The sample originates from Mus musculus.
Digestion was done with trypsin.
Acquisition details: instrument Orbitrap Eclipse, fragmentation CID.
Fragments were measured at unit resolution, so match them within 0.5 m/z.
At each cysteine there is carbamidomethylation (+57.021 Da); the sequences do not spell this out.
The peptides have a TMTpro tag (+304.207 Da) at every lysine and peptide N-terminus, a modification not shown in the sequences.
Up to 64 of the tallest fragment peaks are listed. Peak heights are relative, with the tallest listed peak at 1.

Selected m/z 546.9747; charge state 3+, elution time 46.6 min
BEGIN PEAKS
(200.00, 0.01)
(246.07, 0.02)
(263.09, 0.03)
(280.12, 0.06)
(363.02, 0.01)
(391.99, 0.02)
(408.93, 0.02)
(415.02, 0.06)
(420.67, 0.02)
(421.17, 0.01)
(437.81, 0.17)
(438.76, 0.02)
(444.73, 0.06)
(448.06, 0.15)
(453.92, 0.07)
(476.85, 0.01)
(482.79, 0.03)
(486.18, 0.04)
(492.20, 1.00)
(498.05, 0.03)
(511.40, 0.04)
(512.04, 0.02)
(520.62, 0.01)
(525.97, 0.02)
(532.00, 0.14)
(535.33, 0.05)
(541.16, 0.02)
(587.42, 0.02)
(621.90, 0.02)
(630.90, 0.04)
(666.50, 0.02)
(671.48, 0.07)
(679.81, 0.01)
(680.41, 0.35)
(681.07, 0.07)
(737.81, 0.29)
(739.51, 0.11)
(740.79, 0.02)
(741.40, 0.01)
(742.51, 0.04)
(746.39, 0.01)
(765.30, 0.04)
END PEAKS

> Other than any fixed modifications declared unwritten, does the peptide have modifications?
No modifications to list.

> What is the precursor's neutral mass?
1637.902 Da, i.e. (m/z − 1.00728) × 3.

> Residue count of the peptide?
A total of 9 residues.

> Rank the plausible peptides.
KHPDSSVNF (99%)

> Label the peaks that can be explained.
{"280.12": "y2 +NF", "765.30": "y7", "437.81": "b2^2+ +KH", "630.90": "b6^2+", "680.41": "b7^2+ +V", "737.81": "b8^2+ +N", "492.20": "b8^3+", "263.09": "y2-NH3", "448.06": "b7-H2O^3+ or y4-H2O", "541.16": "p-H2O^3+"}

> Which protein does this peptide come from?
High mobility group protein B2 (Hmgb2, P30681), residues 30 to 38.

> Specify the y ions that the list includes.
y2 and y7.

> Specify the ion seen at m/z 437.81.
It is b2^2+ at m/z 437.81: the first 2 residues (KH), charge 2+.